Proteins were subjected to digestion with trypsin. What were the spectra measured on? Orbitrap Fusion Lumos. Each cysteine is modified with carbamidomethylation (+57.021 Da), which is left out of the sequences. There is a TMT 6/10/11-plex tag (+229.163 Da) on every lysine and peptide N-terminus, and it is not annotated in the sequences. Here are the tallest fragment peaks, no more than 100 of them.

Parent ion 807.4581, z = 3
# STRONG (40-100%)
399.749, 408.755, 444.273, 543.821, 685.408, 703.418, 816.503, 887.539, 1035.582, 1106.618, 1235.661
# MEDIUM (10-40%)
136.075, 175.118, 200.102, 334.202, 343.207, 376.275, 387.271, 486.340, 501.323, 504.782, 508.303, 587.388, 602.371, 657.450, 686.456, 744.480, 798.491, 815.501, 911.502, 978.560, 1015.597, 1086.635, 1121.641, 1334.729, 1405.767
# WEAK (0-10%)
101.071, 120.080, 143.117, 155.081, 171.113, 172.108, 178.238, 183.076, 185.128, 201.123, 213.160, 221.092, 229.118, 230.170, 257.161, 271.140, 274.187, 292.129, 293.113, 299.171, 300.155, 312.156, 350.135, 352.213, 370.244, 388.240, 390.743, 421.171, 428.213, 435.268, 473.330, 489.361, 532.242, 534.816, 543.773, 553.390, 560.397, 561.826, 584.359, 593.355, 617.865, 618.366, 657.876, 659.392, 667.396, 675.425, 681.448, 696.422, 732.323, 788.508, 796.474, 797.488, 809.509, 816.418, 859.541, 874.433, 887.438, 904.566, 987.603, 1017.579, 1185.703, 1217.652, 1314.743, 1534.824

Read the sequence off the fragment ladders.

From precursor m/z 807.4581 and charge 3+, the neutral mass comes to 2419.352 Da.

For the y series, read from the C-terminus and start from water plus a proton (19.018):
y1 175.118: +156.100 = R
y2 274.187: +99.069 = V
y3 387.271: +113.084 = L/I
y4 486.340: +99.069 = V
y5 587.388: +101.048 = T
y6 686.456: +99.068 = V
y7 815.501: +129.045 = E
y8 978.560: +163.059 = Y
y9 1035.582: +57.022 = G
y10 1106.618: +71.036 = A
y11 1235.661: +129.043 = E
y12 1334.729: +99.068 = V
y13 1405.767: +71.038 = A
Last y ion to MH+: 1014.59 = a gap, left open

b ions read from the N-terminal end; the starting point is a proton (1.007):
b2 388.240: +387.233 = tentatively A + S, or G + T, after taking off the terminal +229.16, order unknown
b3 501.323: +113.083 = L/I
b4 602.371: +101.048 = T
b5 703.418: +101.047 = T
b6 816.503: +113.085 = L/I
b7 887.539: +71.036 = A
b8 1015.597: +128.058 = Q
b9 1086.635: +71.038 = A
b10 1185.703: +99.068 = V
b11 1314.743: +129.040 = E

These steps get as far as [gap 387.233]LTTLAQAVEAGYEVTVLVR, leaving the gaps open. I and L are not distinguished.

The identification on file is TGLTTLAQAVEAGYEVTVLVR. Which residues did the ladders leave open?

[+229.1629]-TG accounts for the 387.233 gap (calc. 387.232).
Whole peptide: calculated 2419.353 Da, measured 2419.352.

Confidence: 0.99
Fragment annotation:
* 101.071 = Q immonium
* 136.075 = Y immonium
* 143.117 = int. GL-CO
* 171.113 = int. GL
* 172.108 = int. AQ-CO
* 175.118 = y1+
* 185.128 = int. LA
* 200.102 = int. AQ
* 201.123 = int. VT
* 213.160 = int. VL
* 221.092 = int. GY
* 229.118 = int. VE
* 230.170 = tag ion
* 257.161 = y2-NH3+
* 271.140 = int. AQA
* 274.187 = y2+
* 292.129 = int. AGY
* 293.113 = int. YE
* 299.171 = int. QAV
* 300.155 = int. AVE
* 350.135 = int. GYE
* 370.244 = y3-NH3+
* 387.271 = y3+
* 388.240 = b2+
* 421.171 = int. EAGY
* 428.213 = int. QAVE
* 473.330 = a3+
* 486.340 = y4+
* 501.323 = b3+
* 584.359 = b4-H2O+
* 587.388 = y5+
* 602.371 = b4+
* 675.425 = a5+
* 685.408 = b5-H2O+
* 686.456 = y6+
* 703.418 = b5+
* 788.508 = a6+
* 797.488 = y7-H2O+
* 798.491 = b6-H2O+
* 815.501 = y7+
* 816.503 = b6+
* 859.541 = a7+
* 887.539 = b7+
* 978.560 = y8+
* 987.603 = a8+
* 1015.597 = b8+
* 1017.579 = y9-H2O+
* 1035.582 = y9+
* 1086.635 = b9+
* 1106.618 = y10+
* 1185.703 = b10+
* 1217.652 = y11-H2O+
* 1235.661 = y11+
* 1314.743 = b11+
* 1334.729 = y12+
* 1405.767 = y13+